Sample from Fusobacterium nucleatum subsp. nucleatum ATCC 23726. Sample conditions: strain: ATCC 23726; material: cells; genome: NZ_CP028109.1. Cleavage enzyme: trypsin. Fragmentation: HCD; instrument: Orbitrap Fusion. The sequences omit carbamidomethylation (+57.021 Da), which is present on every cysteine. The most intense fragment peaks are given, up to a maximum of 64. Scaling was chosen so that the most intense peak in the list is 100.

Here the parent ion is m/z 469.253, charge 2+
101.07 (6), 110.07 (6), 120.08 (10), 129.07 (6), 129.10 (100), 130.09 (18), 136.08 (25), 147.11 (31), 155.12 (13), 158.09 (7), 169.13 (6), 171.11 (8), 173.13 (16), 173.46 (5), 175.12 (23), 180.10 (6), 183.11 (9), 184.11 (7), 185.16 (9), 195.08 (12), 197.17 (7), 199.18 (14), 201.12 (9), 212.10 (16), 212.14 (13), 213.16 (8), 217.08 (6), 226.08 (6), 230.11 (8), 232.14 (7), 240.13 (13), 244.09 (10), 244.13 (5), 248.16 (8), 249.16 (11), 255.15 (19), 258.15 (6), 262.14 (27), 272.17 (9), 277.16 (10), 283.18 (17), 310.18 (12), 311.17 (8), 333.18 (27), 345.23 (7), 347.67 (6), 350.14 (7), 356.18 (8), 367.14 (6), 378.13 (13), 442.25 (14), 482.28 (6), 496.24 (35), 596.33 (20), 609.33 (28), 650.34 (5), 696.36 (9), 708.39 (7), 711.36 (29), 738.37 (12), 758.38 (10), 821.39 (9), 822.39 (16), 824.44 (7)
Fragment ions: 147.11 (y1) | 262.14 (y2) | 333.18 (y3) | 496.24 (y4) | 609.33 (y5) | 708.39 (y6) | 129.07 (b2) | 230.11 (b3) | 129.10 (y1-H2O) | 130.09 (y1-NH3) | 244.13 (y2-H2O) | 212.10 (b3-H2O) | 311.17 (b4-H2O) | 101.07 (a2) | 240.13 (int. GTV-H2O) | 258.15 (int. GTV) | 350.14 (int. YAD) | 136.08 (imm. Y)
Potential peptides:
1. AGTVIYADK [0.99]
Modifications: none
Elemental formula: C42H68N10O14
Explained intensity: 44%
Bond coverage: 7 of 8
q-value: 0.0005
Protein: Peptidase, M23 family (HMPREF0397_1428, D5RDZ3)
Residues: 341-349